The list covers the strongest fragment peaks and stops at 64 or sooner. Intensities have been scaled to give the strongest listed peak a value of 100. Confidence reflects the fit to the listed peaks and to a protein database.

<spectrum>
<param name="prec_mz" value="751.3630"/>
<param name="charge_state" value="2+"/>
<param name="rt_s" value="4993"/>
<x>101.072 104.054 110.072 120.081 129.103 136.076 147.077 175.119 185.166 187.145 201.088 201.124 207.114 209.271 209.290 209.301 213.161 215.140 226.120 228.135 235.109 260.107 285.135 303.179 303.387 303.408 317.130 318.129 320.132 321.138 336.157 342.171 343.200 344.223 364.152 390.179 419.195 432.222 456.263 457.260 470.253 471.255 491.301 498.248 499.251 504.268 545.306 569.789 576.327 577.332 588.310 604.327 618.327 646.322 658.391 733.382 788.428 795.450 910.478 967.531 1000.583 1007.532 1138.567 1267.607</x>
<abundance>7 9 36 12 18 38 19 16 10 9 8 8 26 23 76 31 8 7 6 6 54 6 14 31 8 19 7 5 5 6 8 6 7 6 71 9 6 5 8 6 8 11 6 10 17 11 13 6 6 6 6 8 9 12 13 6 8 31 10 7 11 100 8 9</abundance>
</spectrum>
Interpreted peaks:
- immonium Q, 101.072
- immonium M, 104.054
- immonium H, 110.072
- immonium Y, 136.076
- y1, 175.119
- int(AE), 201.088
- a2, 207.114
- b2, 235.109
- y2, 303.179
- a3, 336.157
- b3, 364.152
- y3, 432.222
- y8^2, 504.268
- y4, 545.306
- y9^2, 569.789
- y5, 658.391
- y6, 795.450
- y7, 910.478
- y8, 1007.532
- y9, 1138.567
- y10, 1267.607
What it could be:
1. YAEMPDHLIEQR (confidence 99%)
Mods: none
Calculated mass: 1500.7031 Da
Mass error: +5.5 ppm
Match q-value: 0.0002
Protein match: 2-oxoisovalerate dehydrogenase subunit alpha (Bckdha, Q9VHB8)
Residues: 407-418
Species: Drosophila melanogaster
Neutral mass: 1500.711 Da
Cleavage: one end was not made by the enzyme
Order not shown by the fragments: Y1-A2

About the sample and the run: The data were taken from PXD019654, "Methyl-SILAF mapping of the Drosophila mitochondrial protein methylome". The material is from Drosophila melanogaster. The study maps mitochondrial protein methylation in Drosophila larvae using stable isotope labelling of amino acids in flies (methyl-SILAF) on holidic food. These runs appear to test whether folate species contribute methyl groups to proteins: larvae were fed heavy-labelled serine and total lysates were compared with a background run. The peptides come from proteins digested with trypsin. Fragmented by HCD.